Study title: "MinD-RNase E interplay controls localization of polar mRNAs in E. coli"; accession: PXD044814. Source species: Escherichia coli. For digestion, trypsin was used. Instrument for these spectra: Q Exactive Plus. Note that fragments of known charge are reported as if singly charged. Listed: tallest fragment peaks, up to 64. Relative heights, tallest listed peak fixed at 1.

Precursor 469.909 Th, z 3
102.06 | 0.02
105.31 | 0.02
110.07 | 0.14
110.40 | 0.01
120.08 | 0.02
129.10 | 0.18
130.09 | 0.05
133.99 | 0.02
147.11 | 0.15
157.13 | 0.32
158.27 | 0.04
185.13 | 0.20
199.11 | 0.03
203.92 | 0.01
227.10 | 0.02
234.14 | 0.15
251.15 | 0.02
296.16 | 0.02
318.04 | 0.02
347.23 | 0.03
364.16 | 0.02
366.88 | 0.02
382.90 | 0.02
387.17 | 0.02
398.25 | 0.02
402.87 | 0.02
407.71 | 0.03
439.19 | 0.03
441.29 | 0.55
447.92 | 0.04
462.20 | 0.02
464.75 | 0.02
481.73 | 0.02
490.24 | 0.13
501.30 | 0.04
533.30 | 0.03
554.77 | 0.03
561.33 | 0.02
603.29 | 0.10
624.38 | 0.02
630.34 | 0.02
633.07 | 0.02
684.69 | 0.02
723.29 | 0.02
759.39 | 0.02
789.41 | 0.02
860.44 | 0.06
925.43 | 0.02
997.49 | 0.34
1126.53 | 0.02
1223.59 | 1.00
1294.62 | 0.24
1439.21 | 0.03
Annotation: 1223.59: y(11), 997.49: y(9), 157.13: a(2), 1294.62: y(12), 185.13: b(2), 129.10: y(1)-H2O, 147.11: y(1), 234.14: y(2), 110.07: imm(H), 490.24: y(9)-H2O++, 603.29: y(11)-H2O++, 860.44: y(8), 130.09: y(1)-NH3, 501.30: y(5), 554.77: y(10)-H2O++, 199.11: int. PE-CO, 347.23: y(3), 1126.53: y(10), 759.39: y(7), 723.29: int. PEHTEE, 630.34: y(6), 364.16: int. PEH, 227.10: int. PE, 102.06: imm(E)
What it could be:
#1 IAPEHTEEGPLSK: very high, 99%
Modified residues: none
Explained intensity: 74%
Bond coverage: 11 of 12
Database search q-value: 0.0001
Source protein: UPF0313 protein YgiQ (ygiQ, Q8XBS7)
Residues: 522-534
Organism: Escherichia coli
Residues the ladder does not order: G9-P10